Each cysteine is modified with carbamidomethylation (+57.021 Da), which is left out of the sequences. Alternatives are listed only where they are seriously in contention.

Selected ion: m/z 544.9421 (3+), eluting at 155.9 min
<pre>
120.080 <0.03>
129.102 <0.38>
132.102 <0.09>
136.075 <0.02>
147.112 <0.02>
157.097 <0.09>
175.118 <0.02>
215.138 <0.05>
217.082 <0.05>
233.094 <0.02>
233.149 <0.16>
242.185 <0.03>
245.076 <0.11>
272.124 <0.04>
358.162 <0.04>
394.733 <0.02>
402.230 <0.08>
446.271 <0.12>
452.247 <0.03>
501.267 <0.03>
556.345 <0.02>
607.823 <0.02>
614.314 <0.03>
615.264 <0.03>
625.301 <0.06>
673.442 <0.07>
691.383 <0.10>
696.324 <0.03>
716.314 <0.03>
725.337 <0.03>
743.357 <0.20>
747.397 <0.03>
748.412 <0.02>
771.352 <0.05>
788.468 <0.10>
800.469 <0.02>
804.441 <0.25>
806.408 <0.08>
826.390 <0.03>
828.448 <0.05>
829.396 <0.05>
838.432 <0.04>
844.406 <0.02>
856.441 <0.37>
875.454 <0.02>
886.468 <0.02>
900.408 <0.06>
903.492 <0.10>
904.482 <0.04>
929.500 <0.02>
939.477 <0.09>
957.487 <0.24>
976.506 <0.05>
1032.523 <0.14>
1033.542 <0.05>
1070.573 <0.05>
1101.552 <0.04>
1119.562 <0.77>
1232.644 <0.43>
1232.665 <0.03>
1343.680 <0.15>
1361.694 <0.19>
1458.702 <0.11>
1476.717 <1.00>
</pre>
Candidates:
1) GVDELSEDDKVTVAR 99%
Error: +2.6 ppm; Matched intensity: 60%; Bonds covered: 10 of 14; Organism: Schaalia odontolytica; Precursor neutral mass: 1631.804 Da; Peptide ends: one end was not made by the enzyme; Residues whose order the peaks leave open: G1-V2, K10-V11, T12-A14
Peak assignments: 129.10 a(2), 157.10 b(2), 175.12 y(1), 217.08 internal SE, 245.08 internal DE, 272.12 b(3), 358.16 internal DEL, 394.73 y(7) 2+, 446.27 y(4), 452.25 y(8) 2+, 607.82 y(11)-H2O 2+, 673.44 y(6), 788.47 y(7), 886.47 y(8)-NH3, 903.49 y(8), 1032.52 y(9), 1101.55 y(10)-H2O, 1119.56 y(10), 1232.64 y(11), 1343.68 y(12)-H2O, 1361.69 y(12), 1458.70 b(14), 1476.72 y(13)

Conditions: This sample is of Schaalia odontolytica origin. Digestion of the proteins employed trypsin. Recorded on Orbitrap Fusion.